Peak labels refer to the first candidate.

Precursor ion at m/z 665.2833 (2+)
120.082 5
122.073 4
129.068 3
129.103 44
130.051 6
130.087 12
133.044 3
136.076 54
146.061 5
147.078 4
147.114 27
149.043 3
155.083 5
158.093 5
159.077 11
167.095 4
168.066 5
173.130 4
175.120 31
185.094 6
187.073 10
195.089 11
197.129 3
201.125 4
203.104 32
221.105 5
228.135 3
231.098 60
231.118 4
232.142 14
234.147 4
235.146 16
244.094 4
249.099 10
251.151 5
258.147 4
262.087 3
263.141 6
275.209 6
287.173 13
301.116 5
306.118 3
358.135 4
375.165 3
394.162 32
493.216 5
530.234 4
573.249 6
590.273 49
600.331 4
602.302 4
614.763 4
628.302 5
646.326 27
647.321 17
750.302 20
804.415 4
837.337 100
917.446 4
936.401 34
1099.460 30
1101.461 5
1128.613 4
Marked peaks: {"imm C(cam)": 133.044, "imm Y": 136.076, "y1-NH3": 158.093, "y1": 175.120, "int. PS": 185.094, "a2": 203.104, "b2": 231.098, "y2": 232.142, "int. YV-CO": 235.146, "int. SC[Propionamide]": 262.087, "int. YV": 263.141, "b3": 394.162, "y4": 493.216, "y5-NH3": 573.249, "y5": 590.273, "y10++": 614.763, "y6": 750.302, "b7": 837.337, "y8": 936.401, "y9": 1099.460}
Possible identities:
* TEYVSC[Carbamidomethyl]PSC[Propionamide]GR 75%
Neutral mass: 1328.552 Da

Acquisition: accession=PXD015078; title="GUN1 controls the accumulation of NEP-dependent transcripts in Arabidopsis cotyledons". The sample was sourced from Arabidopsis thaliana. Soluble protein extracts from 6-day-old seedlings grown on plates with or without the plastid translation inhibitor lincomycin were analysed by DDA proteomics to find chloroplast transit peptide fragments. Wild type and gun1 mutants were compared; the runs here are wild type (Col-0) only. Conditions of this sample: strain: Col-0; genotype: wild type; material: seedlings (cotyledons); treatment: none (no lincomycin); time: 6 days after sowing; extract: soluble protein fraction. The sample was digested using trypsin. Run on Q Exactive.